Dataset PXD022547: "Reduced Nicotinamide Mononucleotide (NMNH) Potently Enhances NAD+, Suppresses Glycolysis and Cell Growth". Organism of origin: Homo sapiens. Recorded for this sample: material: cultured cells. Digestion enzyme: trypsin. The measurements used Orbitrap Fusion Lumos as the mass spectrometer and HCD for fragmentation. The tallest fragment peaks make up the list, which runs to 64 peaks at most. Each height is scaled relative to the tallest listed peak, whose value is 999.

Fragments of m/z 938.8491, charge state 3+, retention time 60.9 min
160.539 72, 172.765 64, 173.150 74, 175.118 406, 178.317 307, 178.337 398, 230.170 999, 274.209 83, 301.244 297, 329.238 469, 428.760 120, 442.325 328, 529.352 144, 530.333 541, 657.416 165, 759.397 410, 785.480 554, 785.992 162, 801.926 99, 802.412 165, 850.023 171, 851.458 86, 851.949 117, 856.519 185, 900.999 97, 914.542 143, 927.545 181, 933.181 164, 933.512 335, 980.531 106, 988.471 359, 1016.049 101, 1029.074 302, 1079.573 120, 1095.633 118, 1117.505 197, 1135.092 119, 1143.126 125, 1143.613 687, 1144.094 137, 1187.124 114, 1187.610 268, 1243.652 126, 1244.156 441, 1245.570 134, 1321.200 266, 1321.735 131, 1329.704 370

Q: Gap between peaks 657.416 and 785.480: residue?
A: The distance between the peaks is 128.064, which fits the residue mass of glutamine (Q), 128.059.

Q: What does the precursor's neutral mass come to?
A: 2813.525 Da, i.e. (m/z − 1.00728) × 3.

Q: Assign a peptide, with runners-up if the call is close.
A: (tmt)-VLSQQAASVVK(tmt)QEGGDNDLIER (99%)

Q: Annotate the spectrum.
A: whole tag = 230.170; y19²⁺ = 1143.613; b5 = 785.480; y4 = 530.333; b1 = 329.238; y6 = 759.397; y1 = 175.118; y9 = 988.471; p-NH3³⁺ 13C = 933.512; b2 = 442.325; a1 = 301.244; y10 = 1117.505; b6 = 856.519; b7 = 927.545; b4 = 657.416; p-NH3³⁺ = 933.181; b3 = 529.352; y11 = 1245.570; y21²⁺ = 1243.652; b18²⁺ = 1143.126; y18²⁺ = 1079.573; y19-NH3²⁺ = 1135.092; b9-H2O = 1095.633; y20²⁺ = 1187.124; y12²⁺ = 801.926; y14²⁺ = 900.999; y13²⁺ = 851.458

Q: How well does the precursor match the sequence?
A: The calculated m/z comes out at 938.8502, for an error of -1.2 ppm.

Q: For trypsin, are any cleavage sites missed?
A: 1 skipped, after K11.